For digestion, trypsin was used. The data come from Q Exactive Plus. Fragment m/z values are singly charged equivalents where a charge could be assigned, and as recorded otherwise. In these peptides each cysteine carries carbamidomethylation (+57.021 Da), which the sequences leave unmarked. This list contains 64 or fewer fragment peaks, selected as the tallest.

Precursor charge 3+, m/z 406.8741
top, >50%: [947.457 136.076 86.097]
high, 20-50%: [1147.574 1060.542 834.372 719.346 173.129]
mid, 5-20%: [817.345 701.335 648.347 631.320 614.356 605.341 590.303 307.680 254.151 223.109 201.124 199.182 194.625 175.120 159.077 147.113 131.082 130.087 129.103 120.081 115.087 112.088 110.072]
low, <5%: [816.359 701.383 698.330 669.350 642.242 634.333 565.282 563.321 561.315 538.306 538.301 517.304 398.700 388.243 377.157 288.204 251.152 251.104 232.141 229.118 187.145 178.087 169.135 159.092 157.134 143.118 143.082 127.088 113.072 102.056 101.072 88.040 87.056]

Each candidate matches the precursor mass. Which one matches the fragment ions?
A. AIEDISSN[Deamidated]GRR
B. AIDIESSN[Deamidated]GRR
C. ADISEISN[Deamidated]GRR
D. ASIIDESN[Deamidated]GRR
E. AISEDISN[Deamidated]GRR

D.

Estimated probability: 99%
What each peak is: 86.097 = imm L/I; 88.040 = imm D; 102.056 = imm E; 112.088 = imm R-NH3; 131.082 = a2; 159.077 = b2; 173.129 = int(SI-CO); 175.120 = y1; 194.625 = y3++; 201.124 = int(SI); 229.118 = int(ID); 254.151 = b3-H2O; 388.243 = y3; 565.282 = y10-H2O++; 590.303 = y5; 701.335 = y6-H2O; 719.346 = y6; 816.359 = y7-H2O; 817.345 = y7-NH3; 834.372 = y7; 947.457 = y8; 1060.542 = y9; 1147.574 = y10